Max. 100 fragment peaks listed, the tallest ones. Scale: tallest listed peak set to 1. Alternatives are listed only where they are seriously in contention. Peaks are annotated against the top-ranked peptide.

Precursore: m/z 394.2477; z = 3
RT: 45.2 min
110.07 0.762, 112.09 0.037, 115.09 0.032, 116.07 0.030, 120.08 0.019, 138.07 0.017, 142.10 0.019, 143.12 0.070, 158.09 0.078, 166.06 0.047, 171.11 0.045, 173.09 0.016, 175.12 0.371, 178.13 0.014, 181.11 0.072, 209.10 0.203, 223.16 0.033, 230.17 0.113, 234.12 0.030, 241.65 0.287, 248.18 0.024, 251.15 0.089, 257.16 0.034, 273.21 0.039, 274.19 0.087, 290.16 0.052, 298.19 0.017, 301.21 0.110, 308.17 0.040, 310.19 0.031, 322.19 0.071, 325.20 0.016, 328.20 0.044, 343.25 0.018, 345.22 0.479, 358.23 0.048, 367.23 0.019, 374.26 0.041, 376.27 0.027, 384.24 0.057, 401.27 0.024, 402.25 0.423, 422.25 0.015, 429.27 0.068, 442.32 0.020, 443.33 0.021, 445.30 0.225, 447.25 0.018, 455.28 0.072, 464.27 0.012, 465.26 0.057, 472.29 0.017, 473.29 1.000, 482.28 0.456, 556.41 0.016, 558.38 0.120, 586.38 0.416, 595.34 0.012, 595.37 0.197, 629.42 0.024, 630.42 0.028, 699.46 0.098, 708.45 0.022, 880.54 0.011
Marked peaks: y1 (175.12); y2 (274.19); y3 (345.22); y4 (482.28); y4^2+ (241.65); y5 (595.37); y5^2+ (298.19); y6 (708.45); y8 (880.54); b1 (301.21); b2 (402.25); b3 (473.29); b4 (586.38); b5 (699.46); y1-17 (158.09); y2-17 (257.16); y3-17 (328.20); y4-18 (464.27); y4-17 (465.26); b2-18 (384.24); b3-18 (455.28); a1 (273.21); a2 (374.26); a3 (445.30); a4 (558.38); int. AV-28 (143.12); int. AV (171.11); int. TA (173.09); int. HA-28 (181.11); int. HA (209.10); int. LH-28 (223.16); int. LH (251.15); int. HAV (308.17); int. LHA (322.19); imm. H (110.07); imm. R-17 (112.09); tag ion (230.17)
Best candidate: (+229.16)-ATAILHAVR
P(correct): 99%
Elemental formula: C50[13C]4H94N15[15N]O13 | Theoretical neutral mass: 1179.7291 Da | Precursor mass error: -6.6 ppm | Matched intensity: 90% | Bond coverage: 8 of 8 | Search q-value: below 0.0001 | Order not shown by the fragments: none

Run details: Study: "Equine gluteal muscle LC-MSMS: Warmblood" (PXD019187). The sample material stems from Equus caballus. Conditions of this sample: strain: Warmblood; material: gluteus medius muscle; mixed groups: myofibrillar myopathy and control horses in one TMT10 set; extract: RIPA buffer protein extract, tryptic peptides. Enzyme: trypsin. Instrument used: Q Exactive HF.